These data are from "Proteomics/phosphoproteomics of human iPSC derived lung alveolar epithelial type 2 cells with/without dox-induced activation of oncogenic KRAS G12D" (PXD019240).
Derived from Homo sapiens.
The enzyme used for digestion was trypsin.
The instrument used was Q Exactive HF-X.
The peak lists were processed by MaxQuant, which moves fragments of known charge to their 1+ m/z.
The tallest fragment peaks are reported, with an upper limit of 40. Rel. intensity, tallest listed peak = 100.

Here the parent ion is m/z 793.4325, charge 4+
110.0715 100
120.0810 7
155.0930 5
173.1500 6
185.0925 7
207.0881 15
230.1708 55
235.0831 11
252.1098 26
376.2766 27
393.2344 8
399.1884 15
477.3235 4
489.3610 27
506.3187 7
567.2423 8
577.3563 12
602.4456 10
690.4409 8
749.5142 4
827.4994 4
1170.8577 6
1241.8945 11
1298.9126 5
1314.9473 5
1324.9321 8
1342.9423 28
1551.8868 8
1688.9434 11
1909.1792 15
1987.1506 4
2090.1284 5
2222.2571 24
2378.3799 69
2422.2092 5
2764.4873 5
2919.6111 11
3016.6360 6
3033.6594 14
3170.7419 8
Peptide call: HNGTGGK[TMT6plex]SIYGEK[TMT6plex]FEDENFILK[TMT6plex]
Confidence: fairly high, 90%
Modifications: a TMT 6/10/11-plex tag on K7, a TMT 6/10/11-plex tag on K13 and a TMT 6/10/11-plex tag on K22
Formula: C135[13C]12H227N32[15N]3O42
Calculated mass: 3169.7016 Da
Precursor error: -0.2 ppm
Matched intensity: 50%
Cleavages seen: 7 of 21
Source protein: Peptidyl-prolyl cis-trans isomerase A (PPIA, P62937)
Protein positions: 70-91
Residues whose order the peaks leave open: G3-I9, Y10-N18
Interpreted peaks: 110.0715 -> Imm-H, 120.0810 -> Imm-F, 230.1708 -> intact tag, 235.0831 -> b2-NH3, 252.1098 -> b2, 376.2766 -> y1, 489.3610 -> y2, 602.4456 -> y3, 749.5142 -> y4, 2090.1284 -> y13, 2422.2092 -> b18, 2919.6111 -> y20, 3016.6360 -> y21-NH3, 3033.6594 -> y21